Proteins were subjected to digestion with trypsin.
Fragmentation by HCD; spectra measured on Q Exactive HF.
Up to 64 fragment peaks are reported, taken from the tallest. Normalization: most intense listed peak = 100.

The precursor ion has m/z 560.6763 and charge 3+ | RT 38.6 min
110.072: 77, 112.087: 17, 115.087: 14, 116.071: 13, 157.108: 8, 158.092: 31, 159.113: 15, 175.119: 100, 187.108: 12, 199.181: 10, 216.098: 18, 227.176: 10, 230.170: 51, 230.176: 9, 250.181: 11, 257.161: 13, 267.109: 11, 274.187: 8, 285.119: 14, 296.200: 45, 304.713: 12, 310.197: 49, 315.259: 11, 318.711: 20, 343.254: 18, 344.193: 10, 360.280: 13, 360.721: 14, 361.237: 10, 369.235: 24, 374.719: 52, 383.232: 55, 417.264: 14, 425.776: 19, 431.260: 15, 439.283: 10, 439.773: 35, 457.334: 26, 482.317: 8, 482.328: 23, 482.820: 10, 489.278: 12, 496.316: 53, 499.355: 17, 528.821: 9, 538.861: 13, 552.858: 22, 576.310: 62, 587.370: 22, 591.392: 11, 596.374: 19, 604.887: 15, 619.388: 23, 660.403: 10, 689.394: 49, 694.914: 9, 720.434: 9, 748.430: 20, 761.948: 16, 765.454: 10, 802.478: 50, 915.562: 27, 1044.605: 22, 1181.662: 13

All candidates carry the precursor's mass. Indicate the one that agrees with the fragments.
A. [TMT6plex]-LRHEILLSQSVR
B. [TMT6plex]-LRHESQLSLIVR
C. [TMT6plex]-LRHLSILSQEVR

It is A, [TMT6plex]-LRHEILLSQSVR.

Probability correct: 99%
Annotation: 175.12 y1, 110.07 imm H, 576.31 y5, 383.23 b4++, 496.32 b6++, 374.72 b4-NH3++, 230.17 intact tag, 802.48 y7, 689.39 y6, 310.20 b3-NH3++, 439.77 b5++, 158.09 y1-NH3, 915.56 y8, 619.39 b3-NH3, 482.33 b2-NH3, 552.86 b7++, 1044.61 y9, 587.37 b8-H2O++, 318.71 b3++, 748.43 b4-NH3, 596.37 b8++, 216.10 internal SQ, 343.25 b1, 112.09 imm R-NH3, 499.36 b2, 159.11 internal SV-CO, 431.26 b5-NH3++, 1181.66 y10, 257.16 y2-NH3, 489.28 y4, 187.11 internal SV, 315.26 a1, 250.18 b2++, 267.11 internal HE, 344.19 y3-NH3, 660.40 b9++, 765.45 b4, 199.18 internal IL-CO, 227.18 internal IL, 694.91 b10-H2O++, 274.19 y2, 157.11 y1-H2O